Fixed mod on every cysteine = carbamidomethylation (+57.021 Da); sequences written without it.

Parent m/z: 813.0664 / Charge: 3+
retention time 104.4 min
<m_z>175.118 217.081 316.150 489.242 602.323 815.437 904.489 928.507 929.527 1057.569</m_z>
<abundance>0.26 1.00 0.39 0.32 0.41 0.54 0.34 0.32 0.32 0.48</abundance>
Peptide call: SEVFSTAADGQTSVEINVLQGER (very likely)
Modifications: none | Calculated mass: 2436.1769 Da | Error: +0.2 ppm | Explained intensity: 85% | Bond coverage: 8 of 22 | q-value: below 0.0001 | Neutral mass: 2436.177 Da | Residues the ladder does not order: S1-E2, F4-V14, N17-V18, Q20-E22
Fragment ions:
  175.118 y1
  489.242 y4
  602.323 y5
  815.437 y7
  928.507 y8
  1057.569 y9
  217.081 b2
  316.150 b3

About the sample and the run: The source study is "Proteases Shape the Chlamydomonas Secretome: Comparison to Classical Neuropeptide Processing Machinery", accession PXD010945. The sample was sourced from Chlamydomonas reinhardtii. Recorded for this sample: material: soluble secretome of mating gametes; extract: SDS-PAGE gel slice, tryptic digest. Enzymatic digestion was performed using trypsin. MS/MS acquired on Orbitrap Fusion.